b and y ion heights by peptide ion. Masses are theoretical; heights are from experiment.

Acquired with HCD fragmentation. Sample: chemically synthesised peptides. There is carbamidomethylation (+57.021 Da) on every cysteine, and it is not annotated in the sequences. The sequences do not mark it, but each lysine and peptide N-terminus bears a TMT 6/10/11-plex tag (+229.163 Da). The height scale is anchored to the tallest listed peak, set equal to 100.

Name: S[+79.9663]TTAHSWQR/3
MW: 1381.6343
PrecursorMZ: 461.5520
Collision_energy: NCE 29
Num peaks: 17
175.119 18 y1
288.648 2 y4(2+)
303.178 8 y2
357.178 54 y5(2+)
392.696 10 y6(2+)
397.169 5 b1
404.184 21 b5(2+)
443.220 4 y7(2+)
447.700 10 b6(2+)
489.257 27 y3
493.744 5 y8(2+)
576.289 100 y4
599.264 4 b3
604.769 3 b8(2+)
670.301 10 b4
713.348 15 y5
784.385 4 y6

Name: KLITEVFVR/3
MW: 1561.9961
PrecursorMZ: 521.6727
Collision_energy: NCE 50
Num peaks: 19
175.119 100 y1
274.187 11 y2
294.218 46 b1(2+)
350.760 42 b2(2+)
407.302 41 b3(2+)
421.256 11 y3
457.826 40 b4(2+)
520.324 25 y4
522.347 49 b5(2+)
571.881 3 b6(2+)
587.428 14 b1
649.367 6 y5
700.512 6 b2
750.414 12 y6
813.596 5 b3
863.499 6 y7
914.644 4 b4
976.583 7 y8
1043.687 5 b5

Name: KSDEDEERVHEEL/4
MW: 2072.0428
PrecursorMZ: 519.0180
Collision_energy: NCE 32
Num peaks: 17
132.102 15 y1
261.145 2 y2
294.218 1 b1(2+)
390.187 1 y3
395.247 12 b3(2+)
456.233 8 y7(2+)
459.768 4 b4(2+)
483.252 15 b8(3+)
516.275 12 b9(3+)
517.282 31 b5(2+)
520.754 4 y8(2+)
527.246 1 y4
561.962 100 b10(3+)
581.803 20 b6(2+)
604.976 59 b11(3+)
646.325 2 b7(2+)
647.990 43 b12(3+)

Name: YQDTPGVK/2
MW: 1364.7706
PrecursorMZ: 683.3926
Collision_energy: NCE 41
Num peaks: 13
376.276 51 y1
393.234 38 b1
475.344 12 y2
521.292 15 b2
532.366 11 y3
629.418 91 y4
636.319 100 b3
730.466 40 y5
737.367 30 b4
845.493 7 y6
891.441 18 b6
973.552 8 y7
990.509 8 b7

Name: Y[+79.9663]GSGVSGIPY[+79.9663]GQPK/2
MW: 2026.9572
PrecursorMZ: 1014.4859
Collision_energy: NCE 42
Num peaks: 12
376.276 19 y1
473.328 100 y2
530.221 10 b2
601.387 2 y3
617.253 8 b3
658.409 9 y4
674.275 14 b4
773.343 14 b5
860.375 5 b6
917.397 20 b7
998.491 15 y6
1030.481 16 b8